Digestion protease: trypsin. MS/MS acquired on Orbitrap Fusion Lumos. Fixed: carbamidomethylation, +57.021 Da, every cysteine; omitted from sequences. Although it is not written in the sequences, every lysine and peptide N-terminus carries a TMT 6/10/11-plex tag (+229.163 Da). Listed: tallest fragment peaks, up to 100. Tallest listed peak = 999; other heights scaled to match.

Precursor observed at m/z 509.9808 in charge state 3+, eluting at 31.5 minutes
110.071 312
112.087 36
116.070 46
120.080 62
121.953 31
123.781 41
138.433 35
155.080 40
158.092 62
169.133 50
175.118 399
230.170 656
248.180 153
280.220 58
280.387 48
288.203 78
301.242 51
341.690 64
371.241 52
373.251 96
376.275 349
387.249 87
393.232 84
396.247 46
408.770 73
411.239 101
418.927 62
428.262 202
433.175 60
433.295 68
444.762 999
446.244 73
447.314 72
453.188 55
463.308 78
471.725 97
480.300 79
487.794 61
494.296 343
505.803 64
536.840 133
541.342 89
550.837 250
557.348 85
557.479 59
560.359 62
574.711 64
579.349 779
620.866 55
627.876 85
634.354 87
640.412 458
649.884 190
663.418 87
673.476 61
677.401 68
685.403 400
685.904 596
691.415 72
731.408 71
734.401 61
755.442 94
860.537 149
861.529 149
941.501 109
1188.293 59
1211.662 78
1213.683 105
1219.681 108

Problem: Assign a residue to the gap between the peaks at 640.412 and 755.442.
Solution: The distance between the peaks is 115.030, which fits the residue mass of aspartate (D), 115.027.

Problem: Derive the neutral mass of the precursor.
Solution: 1526.921 Da, calculated as (m/z − 1.00728) × 3.

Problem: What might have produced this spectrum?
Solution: KGEDVLGPVR
P(correct): 99%

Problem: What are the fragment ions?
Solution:
175.118	y1 +R
371.241	y3 +PV
428.262	y4 +G
541.342	y5 +L
640.412	y6 +V
755.442	y7 +D
941.501	y9 +GE
387.249	b3++ +KGE
444.762	b4++ +D
494.296	b5++ +V
550.837	b6++ +L
579.349	b7++ +G
627.876	b8++ +P
677.401	b9++ +V
158.092	y1-NH3
411.239	y4-NH3
155.080	int GP
112.087	immonium R-NH3
230.170	whole tag

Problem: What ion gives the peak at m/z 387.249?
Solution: m/z 387.249 is labelled b3++, which refers to the first 3 residues (KGE), charge 2+.

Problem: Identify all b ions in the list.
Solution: b3, b4, b5, b6, b7, b8 and b9.

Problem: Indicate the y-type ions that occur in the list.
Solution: y1, y3, y4, y5, y6, y7 and y9.